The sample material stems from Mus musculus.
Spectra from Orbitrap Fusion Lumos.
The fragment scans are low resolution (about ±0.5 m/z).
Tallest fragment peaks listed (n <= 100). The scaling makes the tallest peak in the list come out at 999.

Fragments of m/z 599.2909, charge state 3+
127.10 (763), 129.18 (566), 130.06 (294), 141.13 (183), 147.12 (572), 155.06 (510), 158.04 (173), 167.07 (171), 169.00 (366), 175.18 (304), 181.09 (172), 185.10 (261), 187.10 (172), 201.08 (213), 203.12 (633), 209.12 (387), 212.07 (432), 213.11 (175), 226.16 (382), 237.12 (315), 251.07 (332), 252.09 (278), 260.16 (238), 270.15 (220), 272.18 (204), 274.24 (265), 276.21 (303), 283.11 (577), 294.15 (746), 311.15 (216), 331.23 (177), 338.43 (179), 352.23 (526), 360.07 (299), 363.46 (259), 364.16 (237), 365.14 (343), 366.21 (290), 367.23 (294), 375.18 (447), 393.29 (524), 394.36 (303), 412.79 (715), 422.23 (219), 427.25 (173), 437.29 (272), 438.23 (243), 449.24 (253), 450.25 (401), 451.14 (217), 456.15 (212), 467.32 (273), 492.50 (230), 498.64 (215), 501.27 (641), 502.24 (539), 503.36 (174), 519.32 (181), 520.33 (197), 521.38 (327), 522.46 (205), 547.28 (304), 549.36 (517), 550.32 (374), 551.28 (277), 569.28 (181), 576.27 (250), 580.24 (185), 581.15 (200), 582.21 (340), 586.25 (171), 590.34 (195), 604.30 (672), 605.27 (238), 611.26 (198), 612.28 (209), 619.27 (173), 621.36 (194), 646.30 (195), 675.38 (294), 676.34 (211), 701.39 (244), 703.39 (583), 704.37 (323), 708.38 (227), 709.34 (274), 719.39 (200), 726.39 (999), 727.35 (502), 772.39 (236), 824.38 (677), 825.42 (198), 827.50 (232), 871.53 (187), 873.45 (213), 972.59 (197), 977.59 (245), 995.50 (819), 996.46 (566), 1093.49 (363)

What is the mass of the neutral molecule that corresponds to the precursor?
Take the m/z, subtract 1.00728, multiply what remains by 3, and you get 1794.851 Da.

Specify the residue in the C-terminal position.
Lysine [K].

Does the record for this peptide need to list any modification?
Yes. On the peptide: phosphorylation on S15.

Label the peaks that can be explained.
- y1, 147.12
- y3, 375.18
- y7, 824.38
- y7^2, 412.79
- y10, 1093.49
- y10^2, 547.28
- b2, 155.06
- b3, 212.07
- b4, 311.15
- b6, 467.32
- b7, 604.30
- b8, 703.39
- b8^2, 352.23
- b10, 871.53
- b11, 972.59
- y2-H2O, 260.16
- y5-H3PO4, 501.27
- y7-H3PO4, 726.39
- y8-H3PO4, 827.50
- b6-H2O, 449.24
- b10-H2O^2, 427.25
- b13-H2O^2, 590.34
- a2, 127.10
- a8, 675.38
- y6^2 or y7-H3PO4^2, 364.16
- b7 M+1, 605.27
- b8 M+1, 704.37

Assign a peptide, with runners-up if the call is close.
GPGVGVHVPATPQGS[+79.9663]PMK
Estimated confidence: firm

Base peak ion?
m/z 726.39 = y7-H3PO4; the last 7 residues (PQGSPMK), charge 1+ after loss of phosphoric acid.

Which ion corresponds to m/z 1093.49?
m/z 1093.49 is due to y10, that is, the last 10 residues (PATPQGSPMK), charge 1+.